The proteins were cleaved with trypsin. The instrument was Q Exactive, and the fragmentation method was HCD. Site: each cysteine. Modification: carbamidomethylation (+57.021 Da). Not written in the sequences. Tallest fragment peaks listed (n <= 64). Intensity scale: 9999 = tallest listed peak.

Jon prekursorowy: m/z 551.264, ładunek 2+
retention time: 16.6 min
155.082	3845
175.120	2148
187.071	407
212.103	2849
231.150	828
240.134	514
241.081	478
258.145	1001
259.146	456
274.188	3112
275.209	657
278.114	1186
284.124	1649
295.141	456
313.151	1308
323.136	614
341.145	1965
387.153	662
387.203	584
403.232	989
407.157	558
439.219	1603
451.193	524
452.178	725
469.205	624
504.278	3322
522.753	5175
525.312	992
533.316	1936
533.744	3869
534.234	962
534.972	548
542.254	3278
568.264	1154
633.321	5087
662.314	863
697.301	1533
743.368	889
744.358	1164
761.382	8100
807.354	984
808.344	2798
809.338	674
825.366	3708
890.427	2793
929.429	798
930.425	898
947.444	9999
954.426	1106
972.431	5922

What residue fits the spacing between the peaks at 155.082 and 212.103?
The match is glycine (G): gap 57.021, residue mass 57.021.

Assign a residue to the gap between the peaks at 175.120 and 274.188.
Taking the difference yields 99.068, in agreement with valine (V), residue mass 99.068.

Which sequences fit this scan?
GPGEQETEVR, probability 99%

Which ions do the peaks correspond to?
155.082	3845 b2
175.120	2148 y1
187.071	407 int(GE)
212.103	2849 b3
231.150	828 n/a
240.134	514 n/a
241.081	478 n/a
258.145	1001 n/a
259.146	456 n/a
274.188	3112 y2
275.209	657 n/a
278.114	1186 n/a
284.124	1649 int(PGE)
295.141	456 n/a
313.151	1308 a4
323.136	614 b4-H2O
341.145	1965 b4
387.153	662 int(EQE)
387.203	584 n/a
403.232	989 y3
407.157	558 n/a
439.219	1603 n/a
451.193	524 b5-H2O
452.178	725 b5-NH3
469.205	624 b5
504.278	3322 y4
522.753	5175 y9^2+
525.312	992 n/a
533.316	1936 n/a
533.744	3869 n/a
534.234	962 n/a
534.972	548 n/a
542.254	3278 parent-H2O^2+
568.264	1154 n/a
633.321	5087 y5
662.314	863 n/a
697.301	1533 n/a
743.368	889 y6-H2O
744.358	1164 y6-NH3
761.382	8100 y6
807.354	984 n/a
808.344	2798 n/a
809.338	674 n/a
825.366	3708 n/a
890.427	2793 y7
929.429	798 y8-H2O
930.425	898 y8-NH3
947.444	9999 y8
954.426	1106 n/a
972.431	5922 n/a

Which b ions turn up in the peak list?
b2, b3, b4 and b5.

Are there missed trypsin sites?
None were missed.

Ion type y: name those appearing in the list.
y1, y2, y3, y4, y5, y6, y7, y8 and y9.